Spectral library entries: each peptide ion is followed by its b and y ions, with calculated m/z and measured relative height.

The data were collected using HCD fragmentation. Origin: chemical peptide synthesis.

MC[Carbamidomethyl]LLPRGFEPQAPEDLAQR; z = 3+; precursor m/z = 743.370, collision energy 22
175.12  2 y1
292.08  33 b2
374.21  3 y3
405.16  30 b3
414.71  59 y7++
450.23  13 y8++
487.30  4 y4
518.25  13 b4
552.77  10 b9++
562.79  62 y10++
601.30  5 b10++
602.33  4 y5
665.33  37 b11++
700.84  53 y12++
729.35  1 y13++
731.37  7 y6
807.41  1 y14++
828.42  100 y7
855.93  79 y15++
871.41  2 b15++
899.46  28 y8
912.47  36 y16++
927.95  2 b16++
969.02  74 y17++
975.49  6 b8
1027.52  4 y9
1049.03  15 y18++
1104.53  41 b9
1124.57  8 y10
1329.64  6 b11
1400.68  21 y12

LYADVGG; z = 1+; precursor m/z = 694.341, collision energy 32
133.06  2 y2
232.13  18 y3
277.15  100 b2
347.16  4 y4
348.19  26 b3
418.19  9 y5
463.22  81 b4
562.29  10 b5
581.26  2 y6
619.31  2 b6

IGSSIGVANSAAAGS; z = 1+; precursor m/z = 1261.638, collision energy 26
234.11  4 y3
305.15  6 y4
345.18  7 b4
376.18  6 y5
458.26  8 b5
463.21  8 y6
515.28  11 b6
577.26  16 y7
614.35  48 b7
648.29  79 y8
685.39  57 b8
747.36  12 y9
799.43  48 b9
804.38  83 y10
886.46  48 b10
917.47  25 y11
957.50  61 b11
1004.50  11 y12
1028.54  85 b12
1091.53  8 y13
1099.57  100 b13
1148.55  7 y14
1156.60  34 b14

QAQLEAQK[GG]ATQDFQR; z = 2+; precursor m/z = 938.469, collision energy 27
175.12  14 y1
200.10  15 b2
303.18  14 y2
328.16  36 b3
441.25  12 b4
450.25  24 y3
565.27  26 y4
570.29  22 b5
641.33  11 b6
653.83  9 y10++
693.33  23 y5
718.35  7 y11++
769.38  10 b7
774.89  14 y12++
794.38  62 y6
838.92  18 y13++
865.42  100 y7
874.44  20 y14++
1011.52  12 b8
1082.56  10 b9
1107.55  69 y8
1235.61  47 y9
1306.65  85 y10
1311.67  7 b11
1435.69  49 y11
1548.78  20 y12

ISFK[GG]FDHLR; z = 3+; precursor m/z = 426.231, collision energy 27
175.12  7 y1
201.12  7 b2
213.13  2 y3++
288.20  6 y2
344.18  1 y5++
425.26  14 y3
465.25  29 y6++
538.79  43 y7++
540.29  12 y4
582.30  100 y8++
687.36  37 y5
929.50  12 y6
989.48  2 b7

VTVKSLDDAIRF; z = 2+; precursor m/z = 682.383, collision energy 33
166.09  3 y1
201.12  29 b2
322.19  5 y2
428.29  4 b4
435.27  3 y3
506.31  24 y4
515.32  7 b5
532.79  52 y9++
582.32  21 y10++
599.84  4 b11++
621.34  22 y5
628.40  2 b6
632.85  18 y11++
736.36  20 y6
743.43  3 b7
849.45  23 y7
858.46  2 b8
929.49  1 b9
936.48  100 y8
1064.57  36 y9
1163.64  14 y10
1264.69  2 y11

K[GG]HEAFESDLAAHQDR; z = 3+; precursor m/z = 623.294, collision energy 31
175.12  21 y1
278.14  37 y4++
290.15  8 y2
313.65  30 y5++
349.17  32 y6++
364.18  6 b5++
380.20  41 b2
405.71  44 y7++
418.20  29 y3
428.70  11 b6++
463.23  10 y8++
472.22  6 b7++
506.74  16 y9++
509.25  17 b3
529.73  46 b8++
555.26  76 y4
571.27  10 y10++
580.28  11 b4
586.27  27 b9++
621.79  16 b10++
626.30  100 y5
644.80  11 y11++
680.32  19 y12++
697.34  95 y6
725.84  6 b12++
727.35  16 b5
744.84  41 y13++
789.87  5 b13++
810.42  22 y7
813.37  24 y14++
847.38  13 b14++
856.39  22 b6
925.45  17 y8
943.43  6 b7
1012.48  17 y9
1058.45  62 b8
1141.52  6 y10
1171.54  8 b9
1242.57  8 b10

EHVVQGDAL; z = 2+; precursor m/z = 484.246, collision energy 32
132.10  73 y1
203.14  34 y2
267.11  66 b2
297.16  5 b5++
325.67  3 b6++
366.18  100 b3
383.18  2 b7++
465.25  46 b4
503.25  2 y5
593.30  24 b5
650.33  10 b6
765.35  47 b7
836.39  21 b8

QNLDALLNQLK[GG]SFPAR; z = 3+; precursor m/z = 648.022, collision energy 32
175.12  10 y1
243.11  23 b2
246.16  3 y2
343.21  46 y3
356.19  14 b3
410.23  13 y6++
466.77  12 y7++
471.22  3 b4
490.28  25 y4
530.80  4 y8++
542.26  5 b5
577.31  100 y5
587.82  12 y9++
644.36  13 y10++
655.34  12 b6
700.90  7 y11++
736.42  6 y12++
768.43  8 b7
793.94  7 y13++
819.45  65 y6
850.48  4 y14++
882.47  2 b8
932.53  35 y7
1010.53  3 b9
1060.59  16 y8
1123.61  3 b10
1174.63  25 y9
1287.72  9 y10

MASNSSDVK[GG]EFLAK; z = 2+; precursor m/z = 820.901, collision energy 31
147.11  63 y1
203.08  81 b2
218.15  100 y2
290.12  27 b3
331.23  34 y3
404.16  19 b4
478.30  64 y4
491.19  24 b5
607.34  65 y5
619.32  18 y10++
676.35  12 y11++
693.25  18 b7
719.86  34 y12++
755.38  26 y13++
849.48  82 y6
948.55  44 y7
1063.58  57 y8
1150.61  99 y9
1237.64  76 y10
1351.69  23 y11
1438.72  20 y12

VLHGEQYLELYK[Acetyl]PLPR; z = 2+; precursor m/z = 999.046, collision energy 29
175.12  4 y1
272.17  16 y2
350.22  69 b3
407.24  7 b4
482.31  51 y4
536.28  21 b5
652.41  24 y5
664.34  16 b6
815.48  24 y6
827.40  28 b7
892.97  100 y14++
928.56  31 y7
940.49  17 b8
949.51  5 y15++
1057.60  30 y8
1069.53  12 b9
1170.69  33 y9
1182.62  7 b10
1333.75  22 y10
1461.81  23 y11
1515.78  5 b12
1590.85  11 y12
1647.87  43 y13

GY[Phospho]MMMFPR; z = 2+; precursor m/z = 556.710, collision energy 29
175.12  12 y1
272.17  55 y2
301.06  100 b2
406.68  2 y6++
419.24  67 y3
432.10  76 b3
550.28  80 y4
563.14  19 b4
681.32  97 y5
694.18  5 b5
812.36  94 y6
841.25  2 b6

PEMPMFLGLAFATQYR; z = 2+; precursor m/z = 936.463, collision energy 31
175.12  7 y1
227.10  100 b2
338.18  3 y2
358.14  31 b3
455.20  7 b4
466.24  4 y3
567.29  6 y4
586.24  7 b5
638.33  11 y5
733.30  8 b6
757.89  8 y13++
785.39  25 y6
823.42  4 y14++
846.39  5 b7
856.43  37 y7
969.52  17 y8
1026.54  94 y9
1139.62  50 y10
1286.69  30 y11
1417.73  9 y12
1514.78  58 y13
1645.82  4 y14

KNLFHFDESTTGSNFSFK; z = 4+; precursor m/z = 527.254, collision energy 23
147.11  11 y1
264.64  8 y4++
294.18  10 y2
320.68  5 b5++
321.67  7 y5++
365.18  10 y6++
381.21  34 y3
393.69  15 y7++
444.22  28 y8++
451.73  5 b7++
488.90  4 b13+++
516.25  21 b8++
528.28  62 y4
559.77  39 b9++
610.29  69 b10++
640.36  7 b5
642.32  56 y5
660.81  24 b11++
689.33  30 b12++
729.36  35 y6
732.84  18 b13++
786.38  100 y7
789.86  14 b14++
887.43  23 y8